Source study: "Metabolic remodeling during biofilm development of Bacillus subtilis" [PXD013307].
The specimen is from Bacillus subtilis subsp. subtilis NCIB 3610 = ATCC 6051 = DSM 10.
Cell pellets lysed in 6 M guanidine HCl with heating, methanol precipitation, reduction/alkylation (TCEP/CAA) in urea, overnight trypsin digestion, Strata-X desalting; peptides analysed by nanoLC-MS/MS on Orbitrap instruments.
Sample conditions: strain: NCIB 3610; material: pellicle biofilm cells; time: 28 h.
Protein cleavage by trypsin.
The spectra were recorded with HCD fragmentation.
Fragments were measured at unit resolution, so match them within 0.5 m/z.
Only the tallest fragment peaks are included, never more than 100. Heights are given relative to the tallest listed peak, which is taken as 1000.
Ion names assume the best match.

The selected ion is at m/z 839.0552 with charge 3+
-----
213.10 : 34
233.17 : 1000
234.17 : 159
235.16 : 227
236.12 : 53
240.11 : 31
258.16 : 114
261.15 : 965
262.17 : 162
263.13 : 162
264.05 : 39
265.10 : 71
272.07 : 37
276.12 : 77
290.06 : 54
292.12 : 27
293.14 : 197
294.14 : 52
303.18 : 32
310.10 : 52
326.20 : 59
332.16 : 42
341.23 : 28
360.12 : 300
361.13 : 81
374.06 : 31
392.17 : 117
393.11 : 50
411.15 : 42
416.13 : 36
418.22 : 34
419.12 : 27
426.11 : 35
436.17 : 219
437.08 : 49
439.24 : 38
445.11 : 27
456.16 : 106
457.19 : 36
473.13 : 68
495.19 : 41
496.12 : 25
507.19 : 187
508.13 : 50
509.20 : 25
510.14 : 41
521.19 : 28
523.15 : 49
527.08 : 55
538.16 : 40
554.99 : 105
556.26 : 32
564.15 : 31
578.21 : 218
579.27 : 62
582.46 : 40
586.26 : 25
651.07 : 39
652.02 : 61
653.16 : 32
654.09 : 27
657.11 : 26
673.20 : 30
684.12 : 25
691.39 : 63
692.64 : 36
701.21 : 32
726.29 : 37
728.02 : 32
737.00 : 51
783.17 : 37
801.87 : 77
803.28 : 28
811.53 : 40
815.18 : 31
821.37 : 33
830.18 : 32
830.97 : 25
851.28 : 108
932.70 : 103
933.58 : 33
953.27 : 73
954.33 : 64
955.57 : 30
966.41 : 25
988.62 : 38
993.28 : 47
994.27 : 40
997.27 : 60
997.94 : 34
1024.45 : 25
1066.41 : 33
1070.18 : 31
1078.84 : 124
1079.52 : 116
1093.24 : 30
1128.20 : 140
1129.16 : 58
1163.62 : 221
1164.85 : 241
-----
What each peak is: 276.12 y(2), 436.17 y(3), 507.19 y(4), 578.21 y(5), 691.39 y(6), 1066.41 y(9), 1163.62 y(10), 851.28 y(15)^2, 932.70 y(16)^2, 1078.84 y(18)^2, 1128.20 y(19)^2, 261.15 b(2), 360.12 b(3), 523.15 b(4), 258.16 y(2)-H2O, 821.37 y(7)-NH3, 233.17 a(2), 332.16 a(3), 361.13 b(3) M+1, 437.08 y(3) M+1, 508.13 y(4) M+1, 579.27 y(5) M+1
Candidates, best first:
#1 PYVYEYVEGDHPIDFIAAC(cam)EK [near certain]
Modified residues: carbamidomethylation on C19
Elemental formula: C116H163N25O36S
Precursor error: +1.0 ppm
Cleavages seen: 12 of 20
Species: Bacillus subtilis
Neutral mass: 2514.144 Da
Order not fixed by the main ion series: P1-Y2, V7-H11, I13-F15, E20-K21